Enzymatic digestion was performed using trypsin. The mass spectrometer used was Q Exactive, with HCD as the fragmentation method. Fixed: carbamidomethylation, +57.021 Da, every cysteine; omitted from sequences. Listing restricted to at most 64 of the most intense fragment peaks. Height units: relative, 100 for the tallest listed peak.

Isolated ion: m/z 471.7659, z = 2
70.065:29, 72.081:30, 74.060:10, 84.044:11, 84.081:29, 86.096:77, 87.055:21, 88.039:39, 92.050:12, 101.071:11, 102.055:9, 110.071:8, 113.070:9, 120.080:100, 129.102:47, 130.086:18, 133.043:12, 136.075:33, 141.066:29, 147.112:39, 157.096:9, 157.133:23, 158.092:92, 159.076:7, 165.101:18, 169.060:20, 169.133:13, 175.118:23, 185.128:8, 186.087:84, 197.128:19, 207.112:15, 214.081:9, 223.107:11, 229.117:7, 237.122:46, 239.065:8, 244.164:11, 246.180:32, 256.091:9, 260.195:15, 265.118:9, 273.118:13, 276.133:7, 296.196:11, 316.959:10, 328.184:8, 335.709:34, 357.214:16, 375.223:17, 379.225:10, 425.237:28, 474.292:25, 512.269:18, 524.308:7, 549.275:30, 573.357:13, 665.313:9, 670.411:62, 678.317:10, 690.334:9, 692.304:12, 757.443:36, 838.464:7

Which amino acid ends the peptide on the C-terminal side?
That is lysine (K).

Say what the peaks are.
m/z 147.112: y1 +K
m/z 246.180: y2 +V
m/z 375.223: y3 +E
m/z 474.292: y4 +V
m/z 573.357: y5 +V
m/z 670.411: y6 +P
m/z 335.709: y6(2+)
m/z 757.443: y7 +S
m/z 379.225: y7(2+)
m/z 186.087: b2 +NA
m/z 273.118: b3 +S
m/z 129.102: y1-H2O
m/z 130.086: y1-NH3
m/z 357.214: y3-H2O
m/z 169.060: b2-NH3
m/z 256.091: b3-NH3
m/z 87.055: a1
m/z 158.092: a2
m/z 141.066: int(AS-H2O)
m/z 159.076: int(AS)
m/z 169.133: int(PV-CO)
m/z 197.128: int(PV)
m/z 229.117: int(VE)
m/z 296.196: int(PVV)
m/z 328.184: int(VVE)
m/z 425.237: int(PVVE)
m/z 524.308: int(PVVEV)
m/z 70.065: Imm-P
m/z 72.081: Imm-V
m/z 84.044: Imm-E-H2O
m/z 84.081: Imm-K-NH3
m/z 102.055: Imm-E

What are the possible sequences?
NASPVVEVK (confidence 0.99)

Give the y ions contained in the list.
y1, y2, y3, y4, y5, y6 and y7.